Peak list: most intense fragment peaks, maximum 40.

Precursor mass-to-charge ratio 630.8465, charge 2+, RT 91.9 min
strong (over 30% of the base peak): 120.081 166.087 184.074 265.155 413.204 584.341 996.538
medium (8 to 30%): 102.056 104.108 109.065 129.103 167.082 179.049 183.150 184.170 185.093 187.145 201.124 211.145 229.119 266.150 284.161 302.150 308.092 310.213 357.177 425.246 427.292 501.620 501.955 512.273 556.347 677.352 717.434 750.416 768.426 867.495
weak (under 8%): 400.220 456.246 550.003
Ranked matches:
  KVGDAIPSVEVF (high, 99%)
Calculated mass: 1259.6762 Da
Intensity explained: 62%
Cleavages seen: 6 of 11
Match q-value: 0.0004
Protein match: Peroxiredoxin-5, mitochondrial (Prdx5, P99029)
Interpreted peaks: 102.056 = immonium E | 120.081 = immonium F | 166.087 = y1 | 167.082 = int. PS-H2O | 185.093 = int. PS | 201.124 = int. VE-CO | 211.145 = b2-NH3 | 229.119 = int. VE | 265.155 = y2 | 284.161 = b6-NH3(2+) | 357.177 = int. GDAI | 400.220 = b4 | 413.204 = int. PSVE | 425.246 = b9-H2O(2+) | 512.273 = int. PSVEV | 556.347 = a6 | 584.341 = b6 | 677.352 = y6 | 750.416 = b8-H2O | 768.426 = b8 | 867.495 = b9 | 996.538 = b10

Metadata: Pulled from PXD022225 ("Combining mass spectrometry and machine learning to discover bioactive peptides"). This one is from Mus musculus. There was no protease digestion in this experiment. Fragmentation by HCD.